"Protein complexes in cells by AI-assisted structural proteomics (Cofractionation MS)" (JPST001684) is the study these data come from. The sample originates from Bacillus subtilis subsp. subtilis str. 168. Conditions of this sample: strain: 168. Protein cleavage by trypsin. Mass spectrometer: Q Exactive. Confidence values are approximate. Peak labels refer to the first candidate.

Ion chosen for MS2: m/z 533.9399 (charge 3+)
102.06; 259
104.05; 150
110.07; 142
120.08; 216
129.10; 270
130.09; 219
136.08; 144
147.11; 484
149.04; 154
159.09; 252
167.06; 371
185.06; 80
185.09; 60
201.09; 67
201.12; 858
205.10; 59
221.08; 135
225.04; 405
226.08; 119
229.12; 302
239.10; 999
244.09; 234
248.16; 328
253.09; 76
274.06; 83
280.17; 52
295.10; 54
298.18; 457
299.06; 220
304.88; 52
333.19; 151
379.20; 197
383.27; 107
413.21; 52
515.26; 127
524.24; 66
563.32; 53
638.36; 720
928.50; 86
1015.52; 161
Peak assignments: [(147.11, "y1 +K"), (248.16, "y2 +T"), (379.20, "y3 +M"), (563.32, "y5 +AI"), (928.50, "y8 +HDI"), (1015.52, "y9 +S"), (229.12, "b2 +VE"), (129.10, "y1-H2O"), (130.09, "y1-NH3"), (201.12, "a2"), (102.06, "immonium E"), (104.05, "immonium M"), (110.07, "immonium H")]
Likeliest peptide: VENELSHDIAIMTK
P(correct): 0.99
Modifications: none
Molecular formula: C68H114N18O24S
Theoretical neutral mass: 1598.7974 Da
Precursor mass error: +0.3 ppm
Explained intensity: 39%
Backbone bonds with an ion: 7 of 13
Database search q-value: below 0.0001
From protein: Ribonuclease Y (rny, O31774)
Protein's organism: Bacillus subtilis